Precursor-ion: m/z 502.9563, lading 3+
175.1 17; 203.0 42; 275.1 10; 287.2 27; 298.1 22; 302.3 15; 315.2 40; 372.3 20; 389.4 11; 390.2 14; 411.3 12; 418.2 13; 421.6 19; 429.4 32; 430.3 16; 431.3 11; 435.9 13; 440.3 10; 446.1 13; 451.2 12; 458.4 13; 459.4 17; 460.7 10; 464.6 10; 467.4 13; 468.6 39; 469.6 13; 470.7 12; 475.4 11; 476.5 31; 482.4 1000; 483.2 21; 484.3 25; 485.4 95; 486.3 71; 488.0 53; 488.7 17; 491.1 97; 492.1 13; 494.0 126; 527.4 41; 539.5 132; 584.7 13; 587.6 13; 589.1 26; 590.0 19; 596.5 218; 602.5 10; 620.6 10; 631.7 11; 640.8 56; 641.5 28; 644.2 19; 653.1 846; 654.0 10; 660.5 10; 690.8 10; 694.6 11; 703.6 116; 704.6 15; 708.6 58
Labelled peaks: 491.1 is y8²⁺, 539.5 is y9²⁺, 596.5 is y10²⁺, 653.1 is y11²⁺, 703.6 is y12²⁺, 203.0 is b2, 527.4 is b5, 484.3 is y4-NH3, 298.1 is b3-H2O
Suggested sequence: TTINPTNYTLLKK (very strong)
PTMs: none
Intensity explained: 41%
Bond coverage: 5 of 12
Organism: Staphylococcus aureus
Order taken from the database: T6-K13

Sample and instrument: The sample comes from Staphylococcus aureus subsp. aureus str. Newman. The peptides come from proteins digested with trypsin. Peptides were fragmented with CID. Fragment m/z values are accurate only to about 0.5.